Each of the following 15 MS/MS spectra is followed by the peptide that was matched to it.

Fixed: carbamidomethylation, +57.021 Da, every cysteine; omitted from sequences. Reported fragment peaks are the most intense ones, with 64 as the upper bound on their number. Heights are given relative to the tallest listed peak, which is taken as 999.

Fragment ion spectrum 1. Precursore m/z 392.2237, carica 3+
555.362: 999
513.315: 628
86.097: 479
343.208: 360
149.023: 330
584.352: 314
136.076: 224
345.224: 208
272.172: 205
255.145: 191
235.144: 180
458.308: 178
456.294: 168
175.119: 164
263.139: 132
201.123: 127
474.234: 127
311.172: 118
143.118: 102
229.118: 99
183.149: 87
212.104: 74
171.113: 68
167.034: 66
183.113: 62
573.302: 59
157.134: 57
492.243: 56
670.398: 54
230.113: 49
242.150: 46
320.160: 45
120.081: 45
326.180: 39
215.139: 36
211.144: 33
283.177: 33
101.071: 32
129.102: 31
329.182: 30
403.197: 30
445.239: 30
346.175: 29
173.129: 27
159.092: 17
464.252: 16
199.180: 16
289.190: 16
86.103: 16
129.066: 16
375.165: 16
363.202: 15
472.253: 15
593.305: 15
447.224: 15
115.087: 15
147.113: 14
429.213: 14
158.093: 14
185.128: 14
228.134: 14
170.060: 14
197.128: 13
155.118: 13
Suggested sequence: YVGATVAGLAPR
Chance of being right: 0.99
Mods: none; Theoretical neutral mass: 1173.6506 Da; Error: -1.1 ppm; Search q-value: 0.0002; Species: Sordaria macrospora
What each peak is:
  86.097 immonium L/I
  101.071 int GA-CO
  129.066 int GA
  136.076 immonium Y
  143.118 int VA-CO
  157.134 int LA-CO
  158.093 y1-NH3
  171.113 int VA
  173.129 int TV-CO
  175.119 y1
  183.113 int TV-H2O
  185.128 int LA
  201.123 int TV
  212.104 int GAT-H2O
  228.134 int VGA
  230.113 int GAT
  235.144 a2
  242.150 int AGL
  255.145 y2-NH3
  263.139 b2
  272.172 y2
  320.160 b3
  326.180 y3-NH3
  329.182 int VGAT
  343.208 y3
  456.294 y4
  464.252 a5
  474.234 b5-H2O
  492.243 b5
  513.315 y5
  573.302 b6-H2O
  584.352 y6

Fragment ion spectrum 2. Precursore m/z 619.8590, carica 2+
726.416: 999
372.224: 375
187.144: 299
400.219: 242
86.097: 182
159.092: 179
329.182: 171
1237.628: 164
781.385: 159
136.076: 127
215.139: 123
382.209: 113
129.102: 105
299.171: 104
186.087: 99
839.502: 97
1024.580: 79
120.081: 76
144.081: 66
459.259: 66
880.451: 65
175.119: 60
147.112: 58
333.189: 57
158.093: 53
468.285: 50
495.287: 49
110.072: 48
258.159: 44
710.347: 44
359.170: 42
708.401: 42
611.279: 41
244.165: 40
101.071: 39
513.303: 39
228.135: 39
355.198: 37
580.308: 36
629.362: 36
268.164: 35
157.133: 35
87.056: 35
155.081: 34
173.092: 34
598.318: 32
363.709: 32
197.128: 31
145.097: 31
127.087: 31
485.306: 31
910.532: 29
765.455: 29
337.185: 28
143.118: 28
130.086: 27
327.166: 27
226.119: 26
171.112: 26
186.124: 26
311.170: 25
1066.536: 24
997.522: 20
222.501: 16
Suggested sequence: TLNALPGLSPGAK
Chance of being right: 0.99
Mods: none; Theoretical neutral mass: 1237.7030 Da; Error: +0.3 ppm; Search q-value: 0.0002; Species: Sordaria macrospora
What each peak is:
  86.097 immonium L/I
  87.056 immonium N
  127.087 int PG-CO
  129.102 y1-H2O
  130.086 y1-NH3
  143.118 int GL-CO
  147.112 y1
  155.081 int PG
  158.093 int NA-CO
  171.112 int GL
  186.087 int NA
  187.144 a2
  197.128 b2-H2O
  215.139 b2
  226.119 int PGA
  228.135 int LN
  268.164 int LPG
  299.171 int LNA
  311.170 b3-H2O
  329.182 b3
  355.198 y4-NH3
  363.709 y8²⁺
  372.224 y4
  382.209 b4-H2O
  400.219 b4
  459.259 y5
  485.306 a5
  495.287 b5-H2O
  513.303 b5
  629.362 y7
  708.401 y8-H2O
  726.416 y8
  839.502 y9
  910.532 y10
  1024.580 y11

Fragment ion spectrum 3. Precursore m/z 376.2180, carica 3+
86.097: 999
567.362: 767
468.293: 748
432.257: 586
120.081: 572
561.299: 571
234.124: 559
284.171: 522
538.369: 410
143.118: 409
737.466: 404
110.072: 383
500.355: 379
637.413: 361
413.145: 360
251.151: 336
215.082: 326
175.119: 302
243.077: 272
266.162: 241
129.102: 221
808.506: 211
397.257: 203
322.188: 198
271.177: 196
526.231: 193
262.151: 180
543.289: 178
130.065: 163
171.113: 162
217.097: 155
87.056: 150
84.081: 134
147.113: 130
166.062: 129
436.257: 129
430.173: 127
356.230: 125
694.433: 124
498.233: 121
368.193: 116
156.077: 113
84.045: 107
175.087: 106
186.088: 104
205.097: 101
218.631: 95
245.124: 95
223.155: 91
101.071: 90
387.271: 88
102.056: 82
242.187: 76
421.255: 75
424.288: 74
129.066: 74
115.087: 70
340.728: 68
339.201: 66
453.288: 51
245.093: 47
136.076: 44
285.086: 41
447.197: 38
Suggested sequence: NFGAGIVALHK
Chance of being right: 0.99
Mods: none; Theoretical neutral mass: 1125.6295 Da; Error: +2.4 ppm; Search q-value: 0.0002; Species: Sordaria macrospora
What each peak is:
  84.081 immonium K-NH3
  86.097 immonium L/I
  87.056 a1
  101.071 int GA-CO
  110.072 immonium H
  120.081 immonium F
  129.066 int GA
  129.102 y1-H2O
  143.118 int GI-CO
  147.113 y1
  171.113 int GI
  186.088 int GAG
  205.097 int FG
  223.155 int LH-CO
  234.124 a2
  245.093 b2-NH3
  251.151 int LH
  266.162 y2-H2O
  284.171 y2
  322.188 int ALH
  340.728 y6²⁺
  397.257 y3
  421.255 int VALH
  430.173 b5-NH3
  447.197 b5
  468.293 y4
  567.362 y5
  737.466 y7
  808.506 y8

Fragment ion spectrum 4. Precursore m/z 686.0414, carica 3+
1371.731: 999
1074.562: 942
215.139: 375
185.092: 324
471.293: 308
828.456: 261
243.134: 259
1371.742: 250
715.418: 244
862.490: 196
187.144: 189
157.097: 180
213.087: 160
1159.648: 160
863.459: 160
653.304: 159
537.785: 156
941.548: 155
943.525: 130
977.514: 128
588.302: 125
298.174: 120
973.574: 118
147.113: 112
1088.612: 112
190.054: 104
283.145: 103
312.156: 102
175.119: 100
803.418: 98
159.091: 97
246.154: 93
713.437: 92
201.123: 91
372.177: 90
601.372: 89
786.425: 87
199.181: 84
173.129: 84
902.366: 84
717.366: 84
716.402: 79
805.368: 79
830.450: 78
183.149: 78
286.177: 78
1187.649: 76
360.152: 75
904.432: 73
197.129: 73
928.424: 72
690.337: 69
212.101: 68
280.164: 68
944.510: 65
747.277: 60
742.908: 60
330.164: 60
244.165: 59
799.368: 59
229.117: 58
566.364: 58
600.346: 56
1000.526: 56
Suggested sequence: LEELSLPTELKDVDDLVK
Chance of being right: 0.90
Mods: none; Theoretical neutral mass: 2055.0987 Da; Error: +1.8 ppm; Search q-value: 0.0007; Species: Sordaria macrospora
What each peak is:
  147.113 y1
  215.139 a2
  243.134 b2
  372.177 b3
  742.908 y13²⁺
  786.425 y14²⁺
  803.418 y7
  1371.742 y12

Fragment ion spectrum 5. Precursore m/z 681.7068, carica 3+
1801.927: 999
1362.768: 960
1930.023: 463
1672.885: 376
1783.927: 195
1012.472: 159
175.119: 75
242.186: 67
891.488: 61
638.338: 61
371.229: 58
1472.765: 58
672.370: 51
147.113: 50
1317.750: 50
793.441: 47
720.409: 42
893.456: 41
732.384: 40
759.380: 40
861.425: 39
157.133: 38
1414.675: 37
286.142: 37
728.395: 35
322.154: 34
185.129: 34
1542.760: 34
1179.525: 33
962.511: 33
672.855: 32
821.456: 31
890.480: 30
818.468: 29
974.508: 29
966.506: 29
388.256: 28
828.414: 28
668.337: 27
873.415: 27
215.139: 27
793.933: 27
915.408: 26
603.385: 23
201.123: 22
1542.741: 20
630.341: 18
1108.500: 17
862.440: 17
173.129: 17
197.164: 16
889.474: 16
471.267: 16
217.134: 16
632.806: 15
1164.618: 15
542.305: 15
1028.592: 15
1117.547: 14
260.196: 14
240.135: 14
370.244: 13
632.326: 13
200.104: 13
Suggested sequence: IKESINVTLREEQDQLK
Chance of being right: 0.99
Mods: none; Theoretical neutral mass: 2042.1008 Da; Error: -1.1 ppm; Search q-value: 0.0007; Species: Sordaria macrospora
What each peak is:
  147.113 y1
  173.129 int SI-CO
  201.123 int SI
  215.139 int TL
  242.186 b2
  260.196 y2
  370.244 y3-H2O
  371.229 b3
  388.256 y3
  630.341 y10²⁺
  793.441 y13²⁺
  1472.765 y12
  1672.885 y14
  1783.927 b15
  1801.927 y15
  1930.023 y16

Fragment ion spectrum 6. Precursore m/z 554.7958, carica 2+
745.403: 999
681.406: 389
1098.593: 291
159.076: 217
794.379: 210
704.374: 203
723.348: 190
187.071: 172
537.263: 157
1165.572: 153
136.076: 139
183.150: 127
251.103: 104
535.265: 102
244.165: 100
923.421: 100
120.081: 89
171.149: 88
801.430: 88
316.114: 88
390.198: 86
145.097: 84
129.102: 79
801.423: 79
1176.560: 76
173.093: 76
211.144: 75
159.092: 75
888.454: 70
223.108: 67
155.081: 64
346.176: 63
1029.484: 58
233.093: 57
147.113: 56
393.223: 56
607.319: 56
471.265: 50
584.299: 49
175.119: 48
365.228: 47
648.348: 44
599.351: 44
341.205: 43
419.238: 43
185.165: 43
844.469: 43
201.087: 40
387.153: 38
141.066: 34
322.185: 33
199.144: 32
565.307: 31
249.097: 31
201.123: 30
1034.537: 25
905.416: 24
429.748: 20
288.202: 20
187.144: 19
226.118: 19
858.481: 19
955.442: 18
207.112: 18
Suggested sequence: YSIPIVM[Oxidation]GGR
Chance of being right: 0.99
Mods: oxidation on M7; Theoretical neutral mass: 1107.5747 Da; Error: +2.1 ppm; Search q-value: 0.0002; Species: Sordaria macrospora
What each peak is:
  136.076 immonium Y
  175.119 y1
  223.108 a2
  233.093 b2-H2O
  251.103 b2
  346.176 b3-H2O
  429.748 y8²⁺
  471.265 y5-CH4SO
  535.265 y5
  648.348 y6
  681.406 y7-CH4SO
  745.403 y7
  858.481 y8

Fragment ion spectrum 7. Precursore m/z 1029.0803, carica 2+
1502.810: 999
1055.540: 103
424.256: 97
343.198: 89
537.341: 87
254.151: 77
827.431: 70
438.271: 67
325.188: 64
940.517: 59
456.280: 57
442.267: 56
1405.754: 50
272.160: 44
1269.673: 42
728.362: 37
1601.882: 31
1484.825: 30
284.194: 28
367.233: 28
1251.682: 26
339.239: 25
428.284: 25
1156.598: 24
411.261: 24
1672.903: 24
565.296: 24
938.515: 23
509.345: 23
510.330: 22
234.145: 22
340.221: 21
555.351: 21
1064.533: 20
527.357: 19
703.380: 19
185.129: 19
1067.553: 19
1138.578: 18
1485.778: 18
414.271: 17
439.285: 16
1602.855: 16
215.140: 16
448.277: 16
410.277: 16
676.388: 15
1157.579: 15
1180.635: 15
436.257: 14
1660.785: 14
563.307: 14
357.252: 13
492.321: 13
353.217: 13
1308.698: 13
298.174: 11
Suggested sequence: LGTIAVPPQLEYVIDTISK
Chance of being right: 0.99
Mods: none; Theoretical neutral mass: 2056.1456 Da; Error: +0.2 ppm; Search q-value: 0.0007; Species: Sordaria macrospora
What each peak is:
  185.129 int IA
  215.140 int TI
  234.145 y2
  254.151 b3-H2O
  272.160 b3
  284.194 int IAV
  343.198 int GTIA
  367.233 b4-H2O
  428.284 a5
  436.257 int PPQL
  438.271 b5-H2O
  448.277 y4
  456.280 b5
  527.357 a6
  537.341 b6-H2O
  555.351 b6
  563.307 y5
  565.296 int PPQLE
  676.388 y6
  703.380 y12²⁺
  728.362 int PPQLEY
  938.515 y8
  1067.553 y9
  1180.635 y10
  1308.698 y11
  1405.754 y12
  1485.778 y13-NH3
  1502.810 y13
  1601.882 y14
  1672.903 y15

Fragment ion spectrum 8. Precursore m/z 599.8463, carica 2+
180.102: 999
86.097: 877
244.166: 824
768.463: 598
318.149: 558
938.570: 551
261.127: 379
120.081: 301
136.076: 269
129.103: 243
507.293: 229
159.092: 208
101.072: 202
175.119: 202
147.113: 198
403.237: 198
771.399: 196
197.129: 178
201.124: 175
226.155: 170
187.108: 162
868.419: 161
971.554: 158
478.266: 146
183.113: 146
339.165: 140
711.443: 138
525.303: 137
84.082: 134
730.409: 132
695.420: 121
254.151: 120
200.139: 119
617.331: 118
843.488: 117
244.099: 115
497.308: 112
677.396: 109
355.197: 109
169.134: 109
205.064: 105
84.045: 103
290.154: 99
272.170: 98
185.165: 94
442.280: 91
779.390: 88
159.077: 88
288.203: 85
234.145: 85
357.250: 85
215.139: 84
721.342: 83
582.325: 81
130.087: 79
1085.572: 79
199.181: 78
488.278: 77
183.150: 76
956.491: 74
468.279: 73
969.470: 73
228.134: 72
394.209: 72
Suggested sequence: IM[Oxidation]GIGPSVAIPK
Chance of being right: 0.99
Mods: oxidation on M2; Theoretical neutral mass: 1197.6791 Da; Error: -0.9 ppm; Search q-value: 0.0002; Species: Sordaria macrospora
What each peak is:
  84.082 immonium K-NH3
  86.097 immonium L/I
  129.103 y1-H2O
  130.087 y1-NH3
  147.113 y1
  197.129 b2-CH4SO
  226.155 y2-H2O
  228.134 int GIG
  244.166 y2
  254.151 b3-CH4SO
  261.127 b2
  290.154 a3
  318.149 b3
  355.197 int IGPS
  357.250 y3
  468.279 int PSVAI
  711.443 y7
  768.463 y8
  938.570 y10

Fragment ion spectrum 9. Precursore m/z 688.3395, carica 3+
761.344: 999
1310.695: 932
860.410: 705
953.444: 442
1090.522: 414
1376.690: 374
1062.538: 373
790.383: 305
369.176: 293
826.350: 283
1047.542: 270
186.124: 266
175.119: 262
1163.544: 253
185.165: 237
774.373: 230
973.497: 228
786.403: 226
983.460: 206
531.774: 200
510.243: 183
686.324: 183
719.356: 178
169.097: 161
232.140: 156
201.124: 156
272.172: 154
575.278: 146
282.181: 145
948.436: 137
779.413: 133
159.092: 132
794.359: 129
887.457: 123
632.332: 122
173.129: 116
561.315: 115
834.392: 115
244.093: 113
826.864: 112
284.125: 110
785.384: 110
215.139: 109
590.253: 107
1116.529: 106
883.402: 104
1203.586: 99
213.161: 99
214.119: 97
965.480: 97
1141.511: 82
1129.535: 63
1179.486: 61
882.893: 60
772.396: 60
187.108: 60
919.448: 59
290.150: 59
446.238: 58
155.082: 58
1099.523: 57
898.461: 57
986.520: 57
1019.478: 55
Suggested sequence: KNDAYLENAAIVGEEEAAR
Chance of being right: 0.99
Mods: none; Theoretical neutral mass: 2061.9967 Da; Error: -0.0 ppm; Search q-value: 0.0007; Species: Sordaria macrospora
What each peak is:
  175.119 y1
  446.238 y4
  510.243 b9²⁺
  575.278 y5
  761.344 y7
  834.392 b7
  860.410 y8
  948.436 b8
  973.497 y9
  1019.478 b9
  1090.522 b10
  1203.586 b11

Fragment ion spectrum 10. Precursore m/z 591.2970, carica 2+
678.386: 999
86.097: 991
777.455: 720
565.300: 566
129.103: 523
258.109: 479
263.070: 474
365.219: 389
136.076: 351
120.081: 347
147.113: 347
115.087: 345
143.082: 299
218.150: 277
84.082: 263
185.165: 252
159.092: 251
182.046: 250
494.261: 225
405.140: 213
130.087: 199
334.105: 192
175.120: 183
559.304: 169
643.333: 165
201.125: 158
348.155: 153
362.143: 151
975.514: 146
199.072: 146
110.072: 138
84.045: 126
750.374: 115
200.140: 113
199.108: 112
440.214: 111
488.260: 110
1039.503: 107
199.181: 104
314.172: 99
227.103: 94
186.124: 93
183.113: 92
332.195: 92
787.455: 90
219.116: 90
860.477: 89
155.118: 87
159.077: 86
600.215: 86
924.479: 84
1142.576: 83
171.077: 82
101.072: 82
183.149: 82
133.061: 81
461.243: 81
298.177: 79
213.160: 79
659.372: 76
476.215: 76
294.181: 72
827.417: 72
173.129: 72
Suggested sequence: AADM[Oxidation]VLAEFAK
Chance of being right: 0.99
Mods: oxidation on M4; Theoretical neutral mass: 1180.5798 Da; Error: -0.3 ppm; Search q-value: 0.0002; Species: Sordaria macrospora
What each peak is:
  84.045 immonium E-H2O
  84.082 immonium K-NH3
  86.097 immonium L/I
  115.087 a2
  120.081 immonium F
  129.103 y1-H2O
  130.087 y1-NH3
  143.082 b2
  147.113 y1
  185.165 int VL-CO
  200.140 y2-H2O
  201.125 y2-NH3
  213.160 int VL
  218.150 y2
  219.116 int FA
  258.109 b3
  263.070 int DM[Oxidation]
  314.172 int LAE
  334.105 int ADM[Oxidation]
  348.155 int AEF
  365.219 y3
  440.214 b5-CH4SO
  461.243 int LAEF
  494.261 y4
  559.304 parent-CH4SO²⁺
  565.300 y5
  678.386 y6
  777.455 y7
  975.514 y9-CH4SO

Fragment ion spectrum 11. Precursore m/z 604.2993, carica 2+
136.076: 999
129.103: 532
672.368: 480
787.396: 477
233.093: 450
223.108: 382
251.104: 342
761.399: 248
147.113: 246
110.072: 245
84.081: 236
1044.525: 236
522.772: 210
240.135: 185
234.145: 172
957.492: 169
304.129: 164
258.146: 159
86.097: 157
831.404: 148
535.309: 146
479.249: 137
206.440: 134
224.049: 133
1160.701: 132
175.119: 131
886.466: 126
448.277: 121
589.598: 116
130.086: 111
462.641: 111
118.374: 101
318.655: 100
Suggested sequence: YSAVDHSLTSK
Chance of being right: 0.99
Mods: none; Theoretical neutral mass: 1206.5881 Da; Error: -3.3 ppm; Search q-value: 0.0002; Species: Sordaria macrospora
What each peak is:
  84.081 immonium K-NH3
  86.097 immonium L/I
  110.072 immonium H
  129.103 y1-H2O
  130.086 y1-NH3
  136.076 immonium Y
  147.113 y1
  223.108 a2
  233.093 b2-H2O
  234.145 y2
  240.135 int SAV-H2O
  251.104 b2
  258.146 int SAV
  304.129 b3-H2O
  448.277 y4
  479.249 y9²⁺
  522.772 y10²⁺
  535.309 y5
  672.368 y6
  787.396 y7
  886.466 y8
  957.492 y9
  1044.525 y10

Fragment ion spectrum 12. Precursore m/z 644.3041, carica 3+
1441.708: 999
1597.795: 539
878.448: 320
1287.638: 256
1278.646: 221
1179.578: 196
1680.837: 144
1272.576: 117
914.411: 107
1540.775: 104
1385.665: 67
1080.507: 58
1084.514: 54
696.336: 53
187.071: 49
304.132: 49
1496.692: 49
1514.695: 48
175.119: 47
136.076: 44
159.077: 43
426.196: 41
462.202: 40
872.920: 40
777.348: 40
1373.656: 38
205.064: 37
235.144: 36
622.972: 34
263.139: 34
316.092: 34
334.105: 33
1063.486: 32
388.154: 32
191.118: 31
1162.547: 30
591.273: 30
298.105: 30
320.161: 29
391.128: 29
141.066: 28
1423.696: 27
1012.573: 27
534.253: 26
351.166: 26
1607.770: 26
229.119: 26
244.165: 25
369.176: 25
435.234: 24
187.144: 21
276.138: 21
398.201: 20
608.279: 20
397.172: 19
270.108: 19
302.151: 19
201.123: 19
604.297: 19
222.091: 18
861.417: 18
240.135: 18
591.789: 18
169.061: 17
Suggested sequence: GEM[Oxidation]GVYVVSDGTERPYR
Chance of being right: 0.99
Mods: oxidation on M3; Theoretical neutral mass: 1929.8891 Da; Error: +0.7 ppm; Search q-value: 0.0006; Species: Sordaria macrospora
What each peak is:
  136.076 immonium Y
  159.077 a2
  169.061 b2-H2O
  175.119 y1
  187.071 b2
  205.064 int M[Oxidation]G
  235.144 int VY-CO
  263.139 int VY
  270.108 b3-CH4SO
  304.132 int M[Oxidation]GV
  316.092 b3-H2O
  320.161 int GVY
  334.105 b3
  391.128 b4
  426.196 b5-CH4SO
  435.234 y3
  622.972 parent-CH4SO³⁺
  861.417 y7-NH3
  872.920 y15²⁺
  878.448 y7
  1063.486 y9-NH3
  1080.507 y9
  1162.547 y10-NH3
  1179.578 y10
  1278.646 y11
  1423.696 y12-H2O
  1441.708 y12
  1540.775 y13
  1597.795 y14
  1680.837 y15-CH4SO

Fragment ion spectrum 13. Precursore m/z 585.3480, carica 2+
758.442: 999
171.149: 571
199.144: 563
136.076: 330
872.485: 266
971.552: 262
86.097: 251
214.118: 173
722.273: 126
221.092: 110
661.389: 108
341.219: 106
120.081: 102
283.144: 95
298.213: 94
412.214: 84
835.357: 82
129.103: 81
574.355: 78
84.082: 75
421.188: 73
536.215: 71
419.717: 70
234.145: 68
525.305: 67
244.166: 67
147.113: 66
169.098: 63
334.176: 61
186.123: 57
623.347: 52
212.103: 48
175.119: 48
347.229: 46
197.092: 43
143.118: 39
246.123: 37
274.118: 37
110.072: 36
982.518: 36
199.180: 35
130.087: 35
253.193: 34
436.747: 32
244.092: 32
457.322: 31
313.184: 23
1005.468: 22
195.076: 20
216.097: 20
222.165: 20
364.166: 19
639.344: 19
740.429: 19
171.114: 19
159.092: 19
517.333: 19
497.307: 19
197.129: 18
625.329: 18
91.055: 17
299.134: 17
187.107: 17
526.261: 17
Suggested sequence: VVVNPSGGLISK
Chance of being right: 0.99
Mods: none; Theoretical neutral mass: 1168.6816 Da; Error: -0.1 ppm; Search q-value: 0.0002; Species: Sordaria macrospora
What each peak is:
  84.082 immonium K-NH3
  86.097 immonium L/I
  129.103 y1-H2O
  130.087 y1-NH3
  143.118 int GL-CO
  147.113 y1
  171.114 int GL
  171.149 a2
  186.123 int VN-CO
  199.144 b2
  212.103 int NP
  214.118 int VN
  234.145 y2
  298.213 b3
  299.134 int NPS
  341.219 int GGLI
  347.229 y3
  436.747 y9²⁺
  517.333 y5
  525.305 int PSGGLI
  574.355 y6
  661.389 y7
  740.429 y8-H2O
  758.442 y8
  872.485 y9
  971.552 y10

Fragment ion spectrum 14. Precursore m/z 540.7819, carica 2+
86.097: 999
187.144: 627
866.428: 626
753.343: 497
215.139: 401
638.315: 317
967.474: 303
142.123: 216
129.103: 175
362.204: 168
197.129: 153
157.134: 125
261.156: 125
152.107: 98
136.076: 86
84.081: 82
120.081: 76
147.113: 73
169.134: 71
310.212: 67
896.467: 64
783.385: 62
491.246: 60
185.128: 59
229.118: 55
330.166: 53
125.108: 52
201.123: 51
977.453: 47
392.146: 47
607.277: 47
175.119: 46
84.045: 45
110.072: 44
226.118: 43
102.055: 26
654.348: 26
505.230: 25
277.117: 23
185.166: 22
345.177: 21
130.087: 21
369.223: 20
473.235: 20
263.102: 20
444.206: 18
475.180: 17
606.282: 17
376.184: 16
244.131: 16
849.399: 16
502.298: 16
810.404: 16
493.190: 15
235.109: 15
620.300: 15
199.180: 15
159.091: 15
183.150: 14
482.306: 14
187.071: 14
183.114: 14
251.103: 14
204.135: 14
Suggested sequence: LTLDFETNK
Chance of being right: 0.99
Mods: none; Theoretical neutral mass: 1079.5499 Da; Error: -0.6 ppm; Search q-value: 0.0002; Species: Sordaria macrospora
What each peak is:
  84.045 immonium E-H2O
  84.081 immonium K-NH3
  86.097 immonium L/I
  102.055 immonium E
  120.081 immonium F
  129.103 y1-H2O
  130.087 y1-NH3
  147.113 y1
  187.144 a2
  197.129 b2-H2O
  201.123 int LD-CO
  215.139 b2
  229.118 int LD
  235.109 int DF-CO
  244.131 y2-NH3
  261.156 y2
  263.102 int DF
  277.117 int FE
  310.212 b3-H2O
  330.166 int TLD
  345.177 y3-NH3
  362.204 y3
  376.184 int LDF
  392.146 int DFE
  473.235 y4-H2O
  491.246 y4
  493.190 int DFET
  505.230 int LDFE
  620.300 y5-H2O
  638.315 y5
  753.343 y6
  849.399 y7-NH3
  866.428 y7
  967.474 y8

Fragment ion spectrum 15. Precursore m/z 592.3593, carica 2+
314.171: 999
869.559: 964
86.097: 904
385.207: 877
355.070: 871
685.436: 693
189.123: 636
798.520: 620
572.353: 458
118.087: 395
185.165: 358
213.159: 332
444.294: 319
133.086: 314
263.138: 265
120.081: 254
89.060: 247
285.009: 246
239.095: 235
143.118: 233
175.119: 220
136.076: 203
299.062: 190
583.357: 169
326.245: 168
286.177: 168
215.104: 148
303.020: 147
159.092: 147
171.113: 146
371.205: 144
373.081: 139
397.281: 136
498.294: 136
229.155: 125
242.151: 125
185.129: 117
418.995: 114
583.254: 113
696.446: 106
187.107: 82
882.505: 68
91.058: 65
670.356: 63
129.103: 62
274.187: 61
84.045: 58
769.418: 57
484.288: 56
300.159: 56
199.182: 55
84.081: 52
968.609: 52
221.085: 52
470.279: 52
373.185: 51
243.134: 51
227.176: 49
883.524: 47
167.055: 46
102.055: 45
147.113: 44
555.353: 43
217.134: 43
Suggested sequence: VILAWLEGIAV
Chance of being right: 0.99
Mods: none; Theoretical neutral mass: 1182.7012 Da; Error: +2.4 ppm; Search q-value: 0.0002; Species: Sordaria macrospora
What each peak is:
  84.045 immonium E-H2O
  86.097 immonium L/I
  102.055 immonium E
  118.087 y1
  159.092 immonium W
  171.113 y2-H2O
  185.165 a2
  189.123 y2
  213.159 b2
  242.151 int GIA
  326.245 b3
  371.205 int LAW
  397.281 b4
  484.288 int ILAW
  583.357 b5
  696.446 b6
  769.418 y7-H2O
  882.505 b8

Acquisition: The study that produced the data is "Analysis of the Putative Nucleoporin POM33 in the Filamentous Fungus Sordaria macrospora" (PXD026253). Source organism: Sordaria macrospora. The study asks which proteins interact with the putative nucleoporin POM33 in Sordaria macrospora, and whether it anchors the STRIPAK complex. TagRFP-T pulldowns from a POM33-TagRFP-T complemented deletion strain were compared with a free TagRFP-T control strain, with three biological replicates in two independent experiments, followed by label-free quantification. Protease: trypsin. The experiment used Q Exactive HF as its mass spectrometer. Fragment peaks have been charge-reduced to 1+ wherever their charge could be determined.